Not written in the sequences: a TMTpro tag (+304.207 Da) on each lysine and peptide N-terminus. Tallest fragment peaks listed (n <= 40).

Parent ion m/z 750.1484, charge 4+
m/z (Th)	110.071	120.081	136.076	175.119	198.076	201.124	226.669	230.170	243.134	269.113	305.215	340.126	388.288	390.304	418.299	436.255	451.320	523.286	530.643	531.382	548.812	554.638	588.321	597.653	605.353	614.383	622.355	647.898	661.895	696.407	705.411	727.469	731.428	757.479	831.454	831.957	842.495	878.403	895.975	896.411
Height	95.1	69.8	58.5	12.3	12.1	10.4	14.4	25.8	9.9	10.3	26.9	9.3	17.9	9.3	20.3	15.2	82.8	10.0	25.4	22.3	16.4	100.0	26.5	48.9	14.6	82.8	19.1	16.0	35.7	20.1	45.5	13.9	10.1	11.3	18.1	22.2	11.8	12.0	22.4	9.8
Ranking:
  MIIYRDLISHDEMFSDIYK, 99%
Modifications: only the fixed ones | Formula: C124[13C]14H215N27[15N]4O38S2 | Precursor mass error: +0.3 ppm | Explained intensity: 74% | Backbone bonds with an ion: 11 of 18 | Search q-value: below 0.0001 | Protein: Translationally-controlled tumor protein (TPT1, P13693) | Residues: 1-19 | Organism: Homo sapiens | Measured neutral mass: 2996.564 Da | Order not shown by the fragments: I2-D6, H10-D11, M13-S15
Annotation: 110.071 -> imm(H), 120.081 -> imm(F), 136.076 -> imm(Y), 201.124 -> int. IS, 305.215 -> whole tag, 340.126 -> int. SHD, 436.255 -> b1, 451.320 -> y1, 548.812 -> b6++, 554.638 -> b11+++, 597.653 -> b12+++, 605.353 -> b7++, 614.383 -> y2, 661.895 -> b8++, 696.407 -> b9-H2O++, 705.411 -> b9++, 727.469 -> y3, 831.454 -> b11++, 831.957 -> b11++ M+1, 842.495 -> y4, 895.975 -> b12++

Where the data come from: Species of origin: Homo sapiens. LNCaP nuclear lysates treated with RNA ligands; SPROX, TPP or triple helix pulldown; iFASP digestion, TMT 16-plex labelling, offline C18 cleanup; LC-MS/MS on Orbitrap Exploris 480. Sample details: strain: LNCaP; material: nuclear lysate. Proteins were cut into peptides with trypsin. The measurements used Orbitrap Exploris 480 as the mass spectrometer and HCD for fragmentation.